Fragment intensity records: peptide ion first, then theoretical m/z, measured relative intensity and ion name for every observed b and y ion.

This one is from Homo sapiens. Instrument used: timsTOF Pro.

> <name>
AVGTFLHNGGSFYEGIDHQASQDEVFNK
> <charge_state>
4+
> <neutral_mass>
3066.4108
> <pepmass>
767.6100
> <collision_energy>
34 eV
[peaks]
228.134/71 (b3),
261.156/89 (y2),
329.182/52 (b4),
408.224/50 (y3),
440.214/75 (y7^2),
476.250/38 (b5),
507.293/84 (y4),
521.259/64 (b11^2),
583.278/45 (y10^2),
594.793/61 (b12^2),
636.335/51 (y5),
709.321/49 (y12^2),
751.362/79 (y6),
769.357/100 (b15^2),
794.374/93 (y14^2),
858.895/56 (y15^2),
879.421/42 (y7),
897.458/43 (b9),
940.427/67 (y16^2),
954.479/79 (b10),
966.453/71 (y8),
1013.961/47 (y17^2),
1037.490/38 (y9),
1041.511/23 (b11),
1114.498/49 (y20^2),
1165.548/89 (y10),
1171.520/53 (y21^2),
1188.580/38 (b12),
1240.049/65 (y22^2),
1281.070/67 (b24^2),
1296.591/57 (y23^2),
1530.718/25 (y13)
//

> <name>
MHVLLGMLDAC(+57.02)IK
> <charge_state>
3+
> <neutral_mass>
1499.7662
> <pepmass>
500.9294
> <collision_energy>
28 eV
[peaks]
425.712/100 (y7^2),
481.259/100 (b4),
491.265/42 (y4),
606.292/26 (y5),
719.376/54 (y6),
782.405/56 (b7)
//

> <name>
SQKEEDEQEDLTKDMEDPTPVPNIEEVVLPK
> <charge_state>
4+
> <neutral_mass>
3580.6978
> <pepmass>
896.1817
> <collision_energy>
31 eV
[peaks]
344.193/27 (b3),
357.250/28 (y3),
456.318/34 (y4),
552.228/38 (b9^2),
569.329/53 (y10^2),
667.390/100 (y12^2),
684.429/10 (y6),
717.305/28 (b6),
766.440/14 (y14^2),
813.472/32 (y7),
838.368/31 (b14^2),
903.889/9 (b15^2),
926.556/36 (y8),
968.410/19 (b16^2),
1025.923/23 (b17^2),
1040.599/18 (y9),
1124.974/52 (b19^2),
1137.651/15 (y10),
1173.500/26 (b20^2),
1218.476/3 (b10),
1223.034/27 (b21^2),
1236.720/14 (y11),
1331.560/20 (b11),
1333.773/13 (y12)
//